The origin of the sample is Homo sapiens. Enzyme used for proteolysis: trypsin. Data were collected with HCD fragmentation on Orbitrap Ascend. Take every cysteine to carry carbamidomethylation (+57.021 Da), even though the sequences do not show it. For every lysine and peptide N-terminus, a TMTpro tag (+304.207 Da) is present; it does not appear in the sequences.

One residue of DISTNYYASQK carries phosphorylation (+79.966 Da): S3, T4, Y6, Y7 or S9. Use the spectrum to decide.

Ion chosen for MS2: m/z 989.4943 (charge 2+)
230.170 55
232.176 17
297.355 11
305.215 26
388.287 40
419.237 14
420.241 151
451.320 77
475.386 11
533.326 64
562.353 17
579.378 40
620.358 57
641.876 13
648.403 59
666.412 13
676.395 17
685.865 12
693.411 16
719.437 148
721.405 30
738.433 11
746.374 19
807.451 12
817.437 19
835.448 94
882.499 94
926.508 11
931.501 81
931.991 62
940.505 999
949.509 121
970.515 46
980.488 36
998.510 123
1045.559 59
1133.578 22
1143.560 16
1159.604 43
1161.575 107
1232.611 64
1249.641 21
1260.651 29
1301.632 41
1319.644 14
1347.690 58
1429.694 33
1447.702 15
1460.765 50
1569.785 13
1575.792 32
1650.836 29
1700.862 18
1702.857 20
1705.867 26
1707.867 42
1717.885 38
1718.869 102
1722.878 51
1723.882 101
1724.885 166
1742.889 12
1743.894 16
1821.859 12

The peptide is DISTNYYAS(ph)QK; the site is S9. What is seen for y3 at 746.374, b7 at 1161.575 and b8 at 1232.611 fits S9 and does not fit Y7. Ion(s) b6 at 998.510, b7 at 1161.575 and b8 at 1232.611: match for S9, no match for Y6. With the modification on S9 there is a fit to b5 at 835.448, b6 at 998.510 and b7 at 1161.575; with it on T4 there is not.

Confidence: 99%
Peak identities:
m/z 305.215: intact tag
m/z 420.241: b1
m/z 451.320: y1
m/z 533.326: b2
m/z 562.353: y2-NH3
m/z 579.378: y2
m/z 620.358: b3
m/z 648.403: y3-H3PO4
m/z 693.411: a4
m/z 719.437: y4-H3PO4
m/z 721.405: b4
m/z 746.374: y3
m/z 807.451: a5
m/z 817.437: b5-H2O
m/z 835.448: b5
m/z 882.499: y5-H3PO4
m/z 940.505: p-H3PO4++
m/z 970.515: a6
m/z 998.510: b6
m/z 1045.559: y6-H3PO4
m/z 1133.578: a7
m/z 1159.604: y7-H3PO4
m/z 1161.575: b7
m/z 1232.611: b8
m/z 1260.651: y8-H3PO4
m/z 1301.632: b9-H3PO4
m/z 1347.690: y9-H3PO4
m/z 1429.694: b10-H3PO4
m/z 1460.765: y10-H3PO4